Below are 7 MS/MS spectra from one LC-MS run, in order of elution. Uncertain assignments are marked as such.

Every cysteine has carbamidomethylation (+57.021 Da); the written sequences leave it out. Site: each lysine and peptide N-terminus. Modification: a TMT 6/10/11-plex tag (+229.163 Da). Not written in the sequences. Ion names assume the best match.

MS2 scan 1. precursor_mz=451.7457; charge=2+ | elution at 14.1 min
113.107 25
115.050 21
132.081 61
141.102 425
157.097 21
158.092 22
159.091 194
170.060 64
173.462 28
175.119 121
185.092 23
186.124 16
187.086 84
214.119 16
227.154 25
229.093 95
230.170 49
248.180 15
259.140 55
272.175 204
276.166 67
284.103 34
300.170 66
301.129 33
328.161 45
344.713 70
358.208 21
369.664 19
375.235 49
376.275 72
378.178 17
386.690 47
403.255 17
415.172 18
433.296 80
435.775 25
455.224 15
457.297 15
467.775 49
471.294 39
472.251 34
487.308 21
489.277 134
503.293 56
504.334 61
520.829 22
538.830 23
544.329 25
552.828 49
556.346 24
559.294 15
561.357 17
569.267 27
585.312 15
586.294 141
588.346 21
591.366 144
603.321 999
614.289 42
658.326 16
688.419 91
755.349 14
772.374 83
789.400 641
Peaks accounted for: nothing assigned
Call: no peptide assigned

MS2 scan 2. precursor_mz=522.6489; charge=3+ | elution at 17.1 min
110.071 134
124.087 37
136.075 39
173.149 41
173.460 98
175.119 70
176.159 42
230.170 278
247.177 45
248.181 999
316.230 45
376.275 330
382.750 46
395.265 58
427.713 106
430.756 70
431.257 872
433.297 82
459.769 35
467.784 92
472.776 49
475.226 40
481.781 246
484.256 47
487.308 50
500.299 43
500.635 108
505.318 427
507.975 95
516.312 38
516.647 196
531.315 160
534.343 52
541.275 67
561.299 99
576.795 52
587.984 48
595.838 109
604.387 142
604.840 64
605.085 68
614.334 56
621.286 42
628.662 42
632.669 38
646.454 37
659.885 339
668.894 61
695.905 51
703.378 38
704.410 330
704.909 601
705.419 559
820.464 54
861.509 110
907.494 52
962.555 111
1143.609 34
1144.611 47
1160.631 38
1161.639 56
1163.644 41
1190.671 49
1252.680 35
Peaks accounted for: nothing assigned
Call: no peptide assigned

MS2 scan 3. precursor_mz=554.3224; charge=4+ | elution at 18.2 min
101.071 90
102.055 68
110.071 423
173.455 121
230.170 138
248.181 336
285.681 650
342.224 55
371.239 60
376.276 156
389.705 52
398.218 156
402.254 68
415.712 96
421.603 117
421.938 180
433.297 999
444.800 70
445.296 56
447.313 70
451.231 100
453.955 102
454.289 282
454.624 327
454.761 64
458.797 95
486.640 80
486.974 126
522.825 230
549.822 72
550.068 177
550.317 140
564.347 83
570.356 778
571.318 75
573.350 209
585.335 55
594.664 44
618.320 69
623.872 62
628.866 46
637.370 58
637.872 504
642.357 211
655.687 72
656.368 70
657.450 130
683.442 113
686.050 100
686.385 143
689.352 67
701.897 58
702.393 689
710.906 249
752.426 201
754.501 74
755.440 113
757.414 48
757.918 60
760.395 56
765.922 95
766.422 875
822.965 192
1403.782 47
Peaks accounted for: nothing assigned
Call: no confident match

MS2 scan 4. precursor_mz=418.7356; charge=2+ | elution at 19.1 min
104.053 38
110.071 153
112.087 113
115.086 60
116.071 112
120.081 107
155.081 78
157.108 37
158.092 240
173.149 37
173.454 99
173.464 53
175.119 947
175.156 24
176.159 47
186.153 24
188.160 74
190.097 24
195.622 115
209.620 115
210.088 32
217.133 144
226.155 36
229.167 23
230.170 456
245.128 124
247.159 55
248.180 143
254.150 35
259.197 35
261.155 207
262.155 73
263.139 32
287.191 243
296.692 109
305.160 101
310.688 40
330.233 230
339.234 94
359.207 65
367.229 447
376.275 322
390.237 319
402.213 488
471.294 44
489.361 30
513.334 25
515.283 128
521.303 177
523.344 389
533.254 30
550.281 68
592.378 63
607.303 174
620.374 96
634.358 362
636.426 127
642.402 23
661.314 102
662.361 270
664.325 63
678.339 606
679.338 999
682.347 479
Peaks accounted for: nothing assigned
Call: unassigned

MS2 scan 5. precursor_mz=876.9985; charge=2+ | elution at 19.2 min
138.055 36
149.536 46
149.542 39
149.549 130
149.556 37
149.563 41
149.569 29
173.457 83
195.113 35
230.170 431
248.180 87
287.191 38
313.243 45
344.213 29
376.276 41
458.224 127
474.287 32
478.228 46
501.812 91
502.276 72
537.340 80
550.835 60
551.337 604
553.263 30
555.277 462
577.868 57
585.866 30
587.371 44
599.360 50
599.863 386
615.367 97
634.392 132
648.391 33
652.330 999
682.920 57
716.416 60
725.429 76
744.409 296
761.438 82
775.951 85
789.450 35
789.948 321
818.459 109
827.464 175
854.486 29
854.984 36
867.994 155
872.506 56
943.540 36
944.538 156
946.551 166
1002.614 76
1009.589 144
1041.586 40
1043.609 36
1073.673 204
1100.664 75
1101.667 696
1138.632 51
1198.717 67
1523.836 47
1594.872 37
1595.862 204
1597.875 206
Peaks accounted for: nothing assigned
Call: unknown

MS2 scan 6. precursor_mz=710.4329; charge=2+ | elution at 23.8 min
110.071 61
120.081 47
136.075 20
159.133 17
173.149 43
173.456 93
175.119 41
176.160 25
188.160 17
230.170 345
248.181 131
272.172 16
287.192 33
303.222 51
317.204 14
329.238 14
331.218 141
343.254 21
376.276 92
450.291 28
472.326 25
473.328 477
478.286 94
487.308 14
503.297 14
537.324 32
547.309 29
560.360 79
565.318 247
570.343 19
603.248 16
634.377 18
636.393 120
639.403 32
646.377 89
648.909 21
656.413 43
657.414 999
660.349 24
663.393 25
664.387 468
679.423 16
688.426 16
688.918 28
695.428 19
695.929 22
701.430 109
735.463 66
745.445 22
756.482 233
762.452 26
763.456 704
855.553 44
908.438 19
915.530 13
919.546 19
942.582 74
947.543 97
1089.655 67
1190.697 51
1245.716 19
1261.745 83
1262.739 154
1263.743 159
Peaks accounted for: nothing assigned
Call: none found

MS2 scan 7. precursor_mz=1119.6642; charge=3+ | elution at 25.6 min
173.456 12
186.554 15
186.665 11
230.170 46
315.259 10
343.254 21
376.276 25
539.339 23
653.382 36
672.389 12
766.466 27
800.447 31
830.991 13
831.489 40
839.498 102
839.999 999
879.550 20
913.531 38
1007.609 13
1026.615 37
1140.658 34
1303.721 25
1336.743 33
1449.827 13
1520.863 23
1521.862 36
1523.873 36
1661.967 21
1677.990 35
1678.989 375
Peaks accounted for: nothing assigned
Call: no reliable match

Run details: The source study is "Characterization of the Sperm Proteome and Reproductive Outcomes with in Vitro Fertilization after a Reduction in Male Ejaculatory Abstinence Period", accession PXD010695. The sample was taken from Homo sapiens. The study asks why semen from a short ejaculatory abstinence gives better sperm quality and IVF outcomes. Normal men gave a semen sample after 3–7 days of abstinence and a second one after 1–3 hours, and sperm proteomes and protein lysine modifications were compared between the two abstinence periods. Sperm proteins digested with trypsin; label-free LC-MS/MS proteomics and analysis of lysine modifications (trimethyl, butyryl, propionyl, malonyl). Conditions of this sample: material: sperm from semen; clinical group: normal. Digestion protease: trypsin. Precursors were fragmented using HCD; instrument: Orbitrap Fusion.